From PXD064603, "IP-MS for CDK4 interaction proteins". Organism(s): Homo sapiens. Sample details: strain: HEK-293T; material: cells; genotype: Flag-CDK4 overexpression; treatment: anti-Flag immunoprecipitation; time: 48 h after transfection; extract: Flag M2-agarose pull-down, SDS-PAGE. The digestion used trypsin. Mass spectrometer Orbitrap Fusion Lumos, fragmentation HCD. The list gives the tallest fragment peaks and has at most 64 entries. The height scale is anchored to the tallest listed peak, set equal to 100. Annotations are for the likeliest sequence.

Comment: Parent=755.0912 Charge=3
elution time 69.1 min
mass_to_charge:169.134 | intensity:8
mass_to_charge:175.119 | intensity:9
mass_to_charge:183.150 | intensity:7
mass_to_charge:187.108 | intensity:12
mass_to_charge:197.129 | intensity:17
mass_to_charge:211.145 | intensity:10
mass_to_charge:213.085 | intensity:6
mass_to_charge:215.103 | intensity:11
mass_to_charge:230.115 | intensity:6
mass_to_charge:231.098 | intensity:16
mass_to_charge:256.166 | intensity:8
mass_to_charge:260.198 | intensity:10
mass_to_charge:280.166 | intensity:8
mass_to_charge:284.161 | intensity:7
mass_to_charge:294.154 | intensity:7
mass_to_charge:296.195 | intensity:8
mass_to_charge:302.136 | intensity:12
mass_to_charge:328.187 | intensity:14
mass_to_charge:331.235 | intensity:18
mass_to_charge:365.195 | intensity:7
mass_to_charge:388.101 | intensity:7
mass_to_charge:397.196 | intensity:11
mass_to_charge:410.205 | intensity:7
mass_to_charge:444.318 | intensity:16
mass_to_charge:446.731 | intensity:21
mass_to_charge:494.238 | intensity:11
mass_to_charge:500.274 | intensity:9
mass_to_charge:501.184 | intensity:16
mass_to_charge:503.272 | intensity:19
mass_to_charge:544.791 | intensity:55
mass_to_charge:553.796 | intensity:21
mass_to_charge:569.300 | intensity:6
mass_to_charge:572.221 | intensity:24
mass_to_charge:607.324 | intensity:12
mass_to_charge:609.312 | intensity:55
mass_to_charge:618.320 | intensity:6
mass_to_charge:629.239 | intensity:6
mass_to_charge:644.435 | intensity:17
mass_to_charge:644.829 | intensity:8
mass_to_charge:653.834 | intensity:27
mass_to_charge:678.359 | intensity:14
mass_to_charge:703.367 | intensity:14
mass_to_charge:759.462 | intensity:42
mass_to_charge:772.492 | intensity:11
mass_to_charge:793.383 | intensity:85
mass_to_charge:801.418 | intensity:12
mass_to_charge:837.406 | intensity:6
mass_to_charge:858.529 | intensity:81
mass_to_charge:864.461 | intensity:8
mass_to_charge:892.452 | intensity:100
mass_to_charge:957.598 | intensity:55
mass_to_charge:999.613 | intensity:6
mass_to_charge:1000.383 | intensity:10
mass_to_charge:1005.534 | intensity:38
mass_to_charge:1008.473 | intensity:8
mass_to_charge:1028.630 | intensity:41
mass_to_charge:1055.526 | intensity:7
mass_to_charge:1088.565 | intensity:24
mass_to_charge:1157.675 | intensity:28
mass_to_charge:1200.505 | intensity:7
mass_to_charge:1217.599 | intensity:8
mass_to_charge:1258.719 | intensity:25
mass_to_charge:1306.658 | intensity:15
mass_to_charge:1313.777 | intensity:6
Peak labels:
260.198 y2 +IK
331.235 y3 +A
444.318 y4 +L
644.435 y6 +SI
759.462 y7 +D
858.529 y8 +V
957.598 y9 +V
1028.630 y10 +A
1157.675 y11 +E
1258.719 y12 +T
294.154 b2 +VH(cam)
365.195 b3 +A
494.238 b4 +E
607.324 b5 +L
678.359 b6 +A
793.383 b7 +D
397.196 b7(2+)
892.452 b8 +V
446.731 b8(2+)
1005.534 b9 +L
503.272 b9(2+)
553.796 b10(2+) +T
618.320 b11(2+) +E
1306.658 b12 +A
653.834 b12(2+)
703.367 b13(2+) +V
1088.565 b10-H2O
544.791 b10-H2O(2+)
1217.599 b11-H2O
609.312 b11-H2O(2+)
644.829 b12-H2O(2+)
801.418 b15-H2O(2+)
864.461 a8
187.108 int. DV-CO
213.085 int. TE-H2O
215.103 int. DV
231.098 int. TE
302.136 int. TEA
328.187 int. DVL
Potential peptides:
  VH(cam)AELADVLTEAVVDSILAIK, probability 0.70
Neutral mass: 2262.252 Da